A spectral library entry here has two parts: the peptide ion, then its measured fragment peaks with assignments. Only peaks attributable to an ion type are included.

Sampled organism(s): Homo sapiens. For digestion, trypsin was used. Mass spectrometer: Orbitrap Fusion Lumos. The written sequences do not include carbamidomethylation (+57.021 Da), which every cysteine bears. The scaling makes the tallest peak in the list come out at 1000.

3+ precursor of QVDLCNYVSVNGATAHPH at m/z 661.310
156.076   146 <y1>
159.112   301 <internal VS-CO>
187.107   141 <internal VS>
200.139   338 <a2>
235.119   376 <y2-H2O>
253.129   623 <y2>
275.080   245 <internal CN>
326.136   157 <b3-NH3>
390.188   172 <y3>
438.143   169 <internal CNY>
439.219   208 <b4-NH3>
456.245   151 <b4>
461.226   124 <y4>
562.272   332 <y5>
633.313   214 <y6>
690.331   550 <y7>
712.308   347 <b6-H2O>
730.318   483 <b6>
787.350   174 <y8-NH3>
804.373   961 <y8>
875.371   321 <b7-H2O>
876.358   472 <b7-NH3>
893.380   220 <b7>
903.440   227 <y9>
973.449   262 <y10-NH3>
990.473   1000 <y10>
1061.470   186 <b9-H2O>
1089.539   215 <y11>
How sure: 99%